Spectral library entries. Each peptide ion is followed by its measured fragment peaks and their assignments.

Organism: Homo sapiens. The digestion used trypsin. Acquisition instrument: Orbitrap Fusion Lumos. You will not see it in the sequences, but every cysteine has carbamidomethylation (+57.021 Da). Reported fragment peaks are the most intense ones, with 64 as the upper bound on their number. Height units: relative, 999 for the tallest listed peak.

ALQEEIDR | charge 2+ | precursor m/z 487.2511
101.071, 57 Imm-Q
110.071, 70
115.087, 20
115.472, 16
115.727, 17
116.498, 20
116.569, 18
120.081, 37
129.102, 139
129.112, 31
130.086, 32
130.297, 21
141.103, 24
147.113, 58
157.134, 228 a2
158.094, 22 y1-NH3
175.119, 155 y1
183.149, 110
185.129, 82 b2
199.180, 55
211.145, 89
241.082, 36
255.146, 30
258.145, 32
272.173, 199
290.148, 47 y2
306.180, 999
340.189, 71
362.723, 88
386.187, 143 y6-H2O(2+)
401.215, 126
403.227, 53 y3
413.728, 33
419.210, 28
455.961, 33
456.236, 31
514.298, 187
532.276, 83 y4
603.305, 63
604.299, 29
611.354, 224
625.281, 35
642.384, 43
661.319, 199 y5
704.319, 44
742.375, 60
748.281, 85
771.373, 69 y6-H2O
772.353, 117 y6-NH3
789.376, 226 y6
826.450, 63
837.417, 30
ID confidence: firm

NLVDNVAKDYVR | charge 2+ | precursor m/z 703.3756
104.642, 112
112.504, 115
129.103, 438
152.516, 167
175.119, 372 y1
178.296, 796
200.140, 979 a2
215.140, 209
219.151, 201
228.135, 760 b2
297.152, 195
376.195, 207
428.626, 181
437.257, 403 y3
480.760, 181
552.279, 256 y4
589.814, 680 y10(2+)
600.378, 340
638.796, 220
646.355, 325 y11(2+)
680.377, 378 y5
694.863, 321 precursor-NH3(2+)
695.373, 347
751.414, 619 y6
796.487, 356
801.395, 284
919.445, 232
944.604, 236
964.516, 346 y8
1062.515, 274 y9-NH3
1079.555, 999 y9
1178.624, 736 y10
ID confidence: firm